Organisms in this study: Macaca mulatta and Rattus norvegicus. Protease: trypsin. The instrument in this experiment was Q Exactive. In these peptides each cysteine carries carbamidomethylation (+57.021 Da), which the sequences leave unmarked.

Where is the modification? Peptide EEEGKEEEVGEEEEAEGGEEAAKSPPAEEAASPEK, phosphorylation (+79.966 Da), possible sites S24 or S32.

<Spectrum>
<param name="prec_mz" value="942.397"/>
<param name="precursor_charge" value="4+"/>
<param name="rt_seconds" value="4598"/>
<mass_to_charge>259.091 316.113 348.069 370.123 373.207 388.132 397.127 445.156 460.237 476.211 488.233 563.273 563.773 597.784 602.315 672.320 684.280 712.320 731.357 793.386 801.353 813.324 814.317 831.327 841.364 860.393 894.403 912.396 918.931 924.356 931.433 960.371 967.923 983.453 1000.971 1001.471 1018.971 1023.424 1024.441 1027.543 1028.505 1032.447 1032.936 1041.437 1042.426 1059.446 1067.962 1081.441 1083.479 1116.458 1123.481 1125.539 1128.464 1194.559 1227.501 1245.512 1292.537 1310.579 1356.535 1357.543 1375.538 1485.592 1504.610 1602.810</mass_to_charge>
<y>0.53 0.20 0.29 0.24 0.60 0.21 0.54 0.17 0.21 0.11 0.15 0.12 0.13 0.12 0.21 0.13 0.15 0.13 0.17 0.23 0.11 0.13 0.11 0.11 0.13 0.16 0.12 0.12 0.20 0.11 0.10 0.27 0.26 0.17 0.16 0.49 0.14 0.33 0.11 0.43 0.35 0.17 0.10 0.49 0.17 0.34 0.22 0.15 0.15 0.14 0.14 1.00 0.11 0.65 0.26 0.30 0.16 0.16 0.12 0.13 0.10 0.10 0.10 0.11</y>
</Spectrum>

Modification site S24, peptide EEEGKEEEVGEEEEAEGGEEAAKS[Phospho]PPAEEAASPEK. Evidence: y4+ at 460.237, y10+ at 1028.505 and y11+ at 1125.539. Fits S24. Does not fit S32.

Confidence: firm, 99%
Fragment assignments:
ion	m/z
y3+	373.207
y4+	460.237
y6+	602.315
y7+	731.357
y8+	860.393
y9+	931.433
y10+	1028.505
y11+	1125.539
y11++	563.273
y12+	1292.537
y19++	967.923
y20++	1032.447
y21++	1067.962
y21+++	712.320
y24+++	841.364
b2+	259.091
b3+	388.132
b4+	445.156
b7+	831.327
b8+	960.371
b9+	1059.446
b10+	1116.458
b11+	1245.512
y12-H3PO4+	1194.559
y12-H3PO4++	597.784
y19-H3PO4++	918.931
y20-H3PO4++	983.453
y20-H2O++	1023.424
y21-H3PO4++	1018.971
y22-H3PO4++	1083.479
y22-H2O++	1123.481
b3-H2O+	370.123
b6-H2O+	684.280
b7-H2O+	813.324
b7-NH3+	814.317
b9-H2O+	1041.437
b9-NH3+	1042.426
b11-H2O+	1227.501
b12-H2O+	1356.535
b12-NH3+	1357.543
b13-H2O+	1485.592
internal EEG	316.113
y11++ isotope	563.773